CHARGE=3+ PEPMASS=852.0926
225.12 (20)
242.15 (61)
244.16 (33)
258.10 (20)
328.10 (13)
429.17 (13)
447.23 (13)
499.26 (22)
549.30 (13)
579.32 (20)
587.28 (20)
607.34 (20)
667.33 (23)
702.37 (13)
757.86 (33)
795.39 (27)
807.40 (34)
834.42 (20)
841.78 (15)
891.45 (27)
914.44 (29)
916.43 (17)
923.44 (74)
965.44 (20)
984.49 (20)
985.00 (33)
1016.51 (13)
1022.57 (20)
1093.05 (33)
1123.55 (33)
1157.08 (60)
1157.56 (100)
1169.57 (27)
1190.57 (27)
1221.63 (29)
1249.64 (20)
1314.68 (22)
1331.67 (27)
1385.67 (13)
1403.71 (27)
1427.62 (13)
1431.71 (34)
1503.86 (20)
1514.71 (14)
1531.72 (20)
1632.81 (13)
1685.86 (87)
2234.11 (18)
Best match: LQESEPIRSEYVTVQESFSTPK
Conf.: 90%
Molecular formula: C112H176N28O40; Matched intensity: 44%; Bonds covered: 9 of 21; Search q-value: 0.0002; Protein: Platelet endothelial cell adhesion molecule (Pecam1, Q08481); Residues: 205-226; Species: Mus musculus; Measured neutral mass: 2553.256 Da; Residues the ladder does not order: L1-Q2, E3-E5, P6-S9, Y11-V12, T13-V14, E16-S17, F18-T20, P21-K22
Matched peaks:
mz,ion
244.16,y2
579.32,y5
795.39,y7
923.44,y8
1123.55,y10
1385.67,y12
1514.71,y13
757.86,y13 2+
984.49,y17 2+
1157.08,y20 2+
242.15,b2
587.28,b5
1169.57,b10
1431.71,b12
225.12,b2-NH3
807.40,b14-H2O 2+
1403.71,a12
985.00,y17 2+ 13C

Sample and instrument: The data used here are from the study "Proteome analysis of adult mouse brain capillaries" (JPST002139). The specimen is from Mus musculus. Digest: trypsin. Instrument | TripleTOF 5600.